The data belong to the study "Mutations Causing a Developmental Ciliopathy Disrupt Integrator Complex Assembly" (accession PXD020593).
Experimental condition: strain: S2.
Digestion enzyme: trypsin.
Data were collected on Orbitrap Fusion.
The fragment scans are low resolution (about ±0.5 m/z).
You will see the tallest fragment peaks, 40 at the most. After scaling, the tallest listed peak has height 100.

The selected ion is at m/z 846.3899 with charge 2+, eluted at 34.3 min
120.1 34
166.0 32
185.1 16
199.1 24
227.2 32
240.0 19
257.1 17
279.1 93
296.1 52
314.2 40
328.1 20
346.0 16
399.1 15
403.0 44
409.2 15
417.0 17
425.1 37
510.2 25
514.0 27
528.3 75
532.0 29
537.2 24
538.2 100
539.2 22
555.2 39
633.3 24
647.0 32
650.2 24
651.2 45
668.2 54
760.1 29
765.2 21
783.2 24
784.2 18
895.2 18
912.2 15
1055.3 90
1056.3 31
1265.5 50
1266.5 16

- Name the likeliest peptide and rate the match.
  QQANILDEGDDDVLF (99%)

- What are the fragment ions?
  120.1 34 imm F
166.0 32 y1
185.1 16 unassigned
199.1 24 unassigned
227.2 32 unassigned
240.0 19 b2-NH3
257.1 17 b2
279.1 93 y2
296.1 52 unassigned
314.2 40 unassigned
328.1 20 b3
346.0 16 unassigned
399.1 15 unassigned
403.0 44 unassigned
409.2 15 unassigned
417.0 17 unassigned
425.1 37 b4-NH3
510.2 25 unassigned
514.0 27 unassigned
528.3 75 unassigned
532.0 29 unassigned
537.2 24 b5-H2O
538.2 100 b5-NH3
539.2 22 b5-NH3 M+1
555.2 39 b5
633.3 24 unassigned
647.0 32 unassigned
650.2 24 b6-H2O
651.2 45 unassigned
668.2 54 b6
760.1 29 unassigned
765.2 21 unassigned
783.2 24 b7
784.2 18 unassigned
895.2 18 unassigned
912.2 15 unassigned
1055.3 90 unassigned
1056.3 31 unassigned
1265.5 50 unassigned
1266.5 16 unassigned

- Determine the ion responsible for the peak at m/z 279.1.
  Ion: y2. m/z: 279.1. Corresponds to the last 2 residues (LF), charge 1+.

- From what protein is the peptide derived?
  V-type proton ATPase subunit D 1 (Vha36-1, Q9V7D2, Drosophila melanogaster), residues 232 to 246.

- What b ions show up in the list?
  b2, b3, b5, b6 and b7.

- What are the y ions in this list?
  y1 and y2.